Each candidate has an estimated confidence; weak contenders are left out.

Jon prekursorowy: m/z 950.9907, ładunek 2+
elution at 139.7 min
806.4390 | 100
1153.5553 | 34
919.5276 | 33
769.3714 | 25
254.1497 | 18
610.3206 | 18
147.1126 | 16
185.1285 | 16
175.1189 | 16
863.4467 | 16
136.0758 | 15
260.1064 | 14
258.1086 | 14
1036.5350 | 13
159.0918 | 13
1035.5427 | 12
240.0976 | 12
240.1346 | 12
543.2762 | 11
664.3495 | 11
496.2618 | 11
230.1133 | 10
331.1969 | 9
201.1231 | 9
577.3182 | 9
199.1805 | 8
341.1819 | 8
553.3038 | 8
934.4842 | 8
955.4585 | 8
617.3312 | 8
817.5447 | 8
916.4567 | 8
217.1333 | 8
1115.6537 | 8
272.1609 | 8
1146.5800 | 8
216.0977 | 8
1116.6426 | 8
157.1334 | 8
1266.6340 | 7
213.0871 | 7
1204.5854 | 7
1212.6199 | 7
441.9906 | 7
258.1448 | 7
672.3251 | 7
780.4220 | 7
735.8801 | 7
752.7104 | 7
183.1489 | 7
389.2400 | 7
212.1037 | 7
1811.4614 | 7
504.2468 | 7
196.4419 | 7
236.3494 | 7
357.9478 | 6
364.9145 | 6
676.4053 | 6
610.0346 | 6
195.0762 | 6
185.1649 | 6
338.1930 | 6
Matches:
#1 ASLISYLPTWPEPDPSK - secure
Modified residues: none | Elemental formula: C89H133N19O27 | Error: +2.6 ppm | Share of listed intensity explained: 26% | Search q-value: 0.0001 | From protein: Mucin-5AC-like (LOC115574765, A0A671YMJ9) | Protein positions: 390-406 | Species: Sparus aurata | Observed mass: 1899.967 Da | Stretches of unproven order: A1-L3, I4-Y6, P8-T9, P13-D14, P15-S16
Interpreted peaks:
y1+ 147.1126
y3+ 331.1969
y5+ 543.2762
y6+ 672.3251
y7+ 769.3714
y8+ 955.4585
y10+ 1153.5553
y11+ 1266.6340
b3+ 272.1609
y15-NH3++ 863.4467
b3-H2O+ 254.1497
b6-H2O+ 617.3312
imm. Y 136.0758
imm. W 159.0918
Likely also present: EKLSYVALDFEQEMQTAAQSSTLEK, 3+, precursor 949.46. Ions: b2+ 258.1448, y3+ 389.2400, y5+ 577.3182, y6+ 664.3495, y9+ 934.4842

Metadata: Sampled organism(s): Sparus aurata. Sample conditions: material: skin mucus; treatment: hypoxia. The peptides come from proteins digested with trypsin. MS/MS acquired on Q Exactive.